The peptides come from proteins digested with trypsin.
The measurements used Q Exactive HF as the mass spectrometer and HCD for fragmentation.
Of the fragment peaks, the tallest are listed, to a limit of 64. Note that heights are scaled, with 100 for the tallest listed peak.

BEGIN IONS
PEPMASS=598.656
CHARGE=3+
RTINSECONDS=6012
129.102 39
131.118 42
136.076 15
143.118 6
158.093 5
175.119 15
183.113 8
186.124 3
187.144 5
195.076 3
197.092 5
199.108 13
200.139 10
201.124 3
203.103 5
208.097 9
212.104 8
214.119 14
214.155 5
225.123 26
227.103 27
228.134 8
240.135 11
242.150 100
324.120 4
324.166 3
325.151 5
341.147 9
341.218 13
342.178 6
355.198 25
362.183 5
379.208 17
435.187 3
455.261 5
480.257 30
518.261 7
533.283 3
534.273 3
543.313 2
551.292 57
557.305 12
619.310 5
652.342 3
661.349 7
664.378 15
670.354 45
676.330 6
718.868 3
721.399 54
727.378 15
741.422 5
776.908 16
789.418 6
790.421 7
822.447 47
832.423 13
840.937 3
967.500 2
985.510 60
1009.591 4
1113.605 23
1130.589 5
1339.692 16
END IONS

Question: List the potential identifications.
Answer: IQVNPEKYTGIATGFR (confident)

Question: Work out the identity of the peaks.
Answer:
m/z 175.119: y1
m/z 379.208: y3
m/z 480.257: y4
m/z 551.292: y5
m/z 664.378: y6
m/z 721.399: y7
m/z 822.447: y8
m/z 985.510: y9
m/z 1113.605: y10
m/z 557.305: y10(2+)
m/z 1339.692: y12
m/z 670.354: y12(2+)
m/z 727.378: y13(2+)
m/z 776.908: y14(2+)
m/z 840.937: y15(2+)
m/z 242.150: b2
m/z 341.218: b3
m/z 455.261: b4
m/z 1130.589: b10
m/z 158.093: y1-NH3
m/z 362.183: y3-NH3
m/z 533.283: y5-H2O
m/z 967.500: y9-H2O
m/z 661.349: y12-H2O(2+)
m/z 718.868: y13-NH3(2+)
m/z 832.423: y15-NH3(2+)
m/z 225.123: b2-NH3
m/z 214.155: a2
m/z 186.124: internal-VN-CO
m/z 199.108: internal-PE-CO
m/z 200.139: internal-QV-CO
m/z 212.104: internal-NP
m/z 214.119: internal-VN
m/z 227.103: internal-PE
m/z 228.134: internal-QV
m/z 341.147: internal-NPE
m/z 342.178: internal-QVN
m/z 355.198: internal-PEK
m/z 518.261: internal-PEKY
m/z 619.310: internal-PEKYT
m/z 676.330: internal-PEKYTG
m/z 136.076: immonium Y

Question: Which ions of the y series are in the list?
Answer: y1, y3, y4, y5, y6, y7, y8, y9, y10, y12, y13, y14 and y15.

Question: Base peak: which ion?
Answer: m/z 242.150 is b2: the first 2 residues (IQ), charge 1+.

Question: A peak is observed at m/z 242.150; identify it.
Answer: Ion: b2. m/z: 242.150. Corresponds to the first 2 residues (IQ), charge 1+.

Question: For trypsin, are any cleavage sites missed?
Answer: The sequence shows 1: after K7.